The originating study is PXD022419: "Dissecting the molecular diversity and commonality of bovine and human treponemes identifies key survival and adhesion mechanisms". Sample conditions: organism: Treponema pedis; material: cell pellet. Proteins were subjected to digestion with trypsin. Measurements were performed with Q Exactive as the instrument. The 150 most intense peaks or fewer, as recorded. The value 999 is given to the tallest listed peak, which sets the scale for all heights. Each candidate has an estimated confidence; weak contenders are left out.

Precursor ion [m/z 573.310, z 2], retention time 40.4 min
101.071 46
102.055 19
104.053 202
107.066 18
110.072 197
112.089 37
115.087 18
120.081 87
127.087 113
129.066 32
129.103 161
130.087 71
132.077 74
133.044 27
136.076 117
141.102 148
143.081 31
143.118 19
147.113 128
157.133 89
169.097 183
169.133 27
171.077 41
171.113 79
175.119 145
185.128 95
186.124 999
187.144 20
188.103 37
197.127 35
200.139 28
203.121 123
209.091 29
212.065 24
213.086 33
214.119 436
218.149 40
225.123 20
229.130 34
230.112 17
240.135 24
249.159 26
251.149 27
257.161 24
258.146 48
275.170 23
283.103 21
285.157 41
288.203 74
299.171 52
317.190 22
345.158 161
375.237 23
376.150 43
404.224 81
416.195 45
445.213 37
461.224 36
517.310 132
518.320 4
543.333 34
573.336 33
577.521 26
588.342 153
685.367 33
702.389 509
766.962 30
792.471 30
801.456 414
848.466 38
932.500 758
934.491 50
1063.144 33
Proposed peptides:
#1 NVMVNALSAAR (almost certain)
Calculated monoisotopic mass: 1144.6023 Da
Bonds covered: 8 of 10
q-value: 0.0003
From protein: Peptidase T (pepT, S5ZNZ6)
Observed mass: 1144.605 Da
Order not shown by the fragments: N1-V2
What each peak is:
- a2, 186.124
- y9, 932.500
- y7, 702.389
- b2, 214.119
- y8, 801.456
- imm M, 104.053
- b3, 345.158
- y6, 588.342
- y1, 175.119
- y5, 517.310
- int(AL), 185.128
- int(AL-CO), 157.133
- y4, 404.224
- int(NAL), 299.171
- int(MVNA), 416.195
- int(VNA), 285.157
- y2-NH3, 229.130
- y7-NH3, 685.367
- int(AA), 143.081
- y3, 317.190
- int(AA-CO), 115.087
- int(SAA), 230.112